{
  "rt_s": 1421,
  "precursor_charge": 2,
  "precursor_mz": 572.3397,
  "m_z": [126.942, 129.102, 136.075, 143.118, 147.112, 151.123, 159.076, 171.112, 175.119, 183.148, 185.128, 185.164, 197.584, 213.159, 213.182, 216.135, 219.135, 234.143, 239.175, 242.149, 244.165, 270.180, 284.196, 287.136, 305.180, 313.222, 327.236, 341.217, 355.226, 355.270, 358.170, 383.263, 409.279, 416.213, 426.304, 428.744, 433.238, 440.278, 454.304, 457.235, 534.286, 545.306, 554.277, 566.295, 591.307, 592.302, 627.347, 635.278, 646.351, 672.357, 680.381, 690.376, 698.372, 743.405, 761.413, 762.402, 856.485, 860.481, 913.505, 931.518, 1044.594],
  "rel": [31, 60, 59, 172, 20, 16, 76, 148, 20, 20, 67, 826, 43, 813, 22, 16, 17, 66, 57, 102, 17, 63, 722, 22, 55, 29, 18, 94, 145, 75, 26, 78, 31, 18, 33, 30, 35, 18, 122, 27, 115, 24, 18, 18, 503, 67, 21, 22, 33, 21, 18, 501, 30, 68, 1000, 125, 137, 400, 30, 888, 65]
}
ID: VLAVAVGTQASK, very strong, 99%
PTMs: none
Monoisotopic mass: 1142.6659 Da
Error: -0.9 ppm
Share of listed intensity explained: 87%
Bond coverage: 11 of 11
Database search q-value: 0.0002
Neutral mass: 1142.665 Da
Peak identities:
* 147.11 = y1 +K
* 234.14 = y2 +S
* 305.18 = y3 +A
* 433.24 = y4 +Q
* 534.29 = y5 +T
* 591.31 = y6 +G
* 690.38 = y7 +V
* 761.41 = y8 +A
* 860.48 = y9 +V
* 931.52 = y10 +A
* 1044.59 = y11 +L
* 213.16 = b2 +VL
* 284.20 = b3 +A
* 383.26 = b4 +V
* 454.30 = b5 +A
* 129.10 = y1-H2O
* 216.14 = y2-H2O
* 416.21 = y4-NH3
* 743.41 = y8-H2O
* 913.51 = y10-H2O
* 185.16 = a2
* 355.27 = a4
* 426.30 = a5
* 143.12 = int AV-CO
* 159.08 = int GT
* 171.11 = int AV
* 185.13 = int LA
* 242.15 = int AVA
* 270.18 = int VAV
* 287.14 = int GTQ
* 341.22 = int AVAV
* 358.17 = int GTQA

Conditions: The protein sample was treated with trypsin for digestion. MS/MS fragmentation: HCD.